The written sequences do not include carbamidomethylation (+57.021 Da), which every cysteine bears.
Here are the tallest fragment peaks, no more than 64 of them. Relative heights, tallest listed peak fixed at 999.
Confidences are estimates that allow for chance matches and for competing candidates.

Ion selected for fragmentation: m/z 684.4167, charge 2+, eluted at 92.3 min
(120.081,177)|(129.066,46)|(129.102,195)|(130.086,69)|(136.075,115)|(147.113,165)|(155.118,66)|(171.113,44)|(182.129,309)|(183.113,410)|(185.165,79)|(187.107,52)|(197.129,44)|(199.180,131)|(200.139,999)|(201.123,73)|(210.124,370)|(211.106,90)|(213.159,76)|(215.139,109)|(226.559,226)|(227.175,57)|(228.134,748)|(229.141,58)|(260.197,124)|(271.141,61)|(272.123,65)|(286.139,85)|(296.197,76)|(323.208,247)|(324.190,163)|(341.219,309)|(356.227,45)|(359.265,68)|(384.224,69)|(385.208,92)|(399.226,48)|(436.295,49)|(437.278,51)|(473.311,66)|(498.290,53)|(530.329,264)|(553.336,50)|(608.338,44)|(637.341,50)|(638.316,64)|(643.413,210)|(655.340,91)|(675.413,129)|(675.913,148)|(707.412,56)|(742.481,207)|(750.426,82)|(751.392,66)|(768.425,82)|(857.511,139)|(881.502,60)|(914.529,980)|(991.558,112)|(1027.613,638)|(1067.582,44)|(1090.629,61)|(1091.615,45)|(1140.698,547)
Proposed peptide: QVIIGDVLGNVLK
Probability: 99%
PTMs: none
Chemical formula: C62H110N16O18
Monoisotopic mass: 1366.8184 Da
Precursor mass error: +0.3 ppm
Explained intensity: 77%
Backbone bonds with an ion: 11 of 12
Taxon: Fervidobacterium pennivorans
Fragment annotation:
147.11,y1
260.20,y2
359.27,y3
473.31,y4
530.33,y5
643.41,y6
742.48,y7
857.51,y8
914.53,y9
1027.61,y10
1140.70,y11
228.13,b2
341.22,b3
129.10,y1-H2O
130.09,y1-NH3
210.12,b2-H2O
211.11,b2-NH3
323.21,b3-H2O
324.19,b3-NH3
436.30,b4-H2O
437.28,b4-NH3
608.34,b6-H2O
707.41,b7-H2O
991.56,b10-H2O
1090.63,b11-H2O
1091.62,b11-NH3
200.14,a2
675.41,parent-H2O²⁺
171.11,int IG
185.17,int VI-CO
199.18,int II-CO
213.16,int VI
227.18,int II
271.14,int GNV
272.12,int GDV
286.14,int IGD
384.22,int VLGN
385.21,int IGDV
399.23,int IIGD
675.91,parent-H2O²⁺ iso1

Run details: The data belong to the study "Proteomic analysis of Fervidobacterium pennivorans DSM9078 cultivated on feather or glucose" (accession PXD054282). The material is from Fervidobacterium pennivorans DSM 9078. Sample details: strain: DSM 9078; genome: CP003260. Proteins were subjected to digestion with trypsin. Note that the instrument was Orbitrap Exploris 480.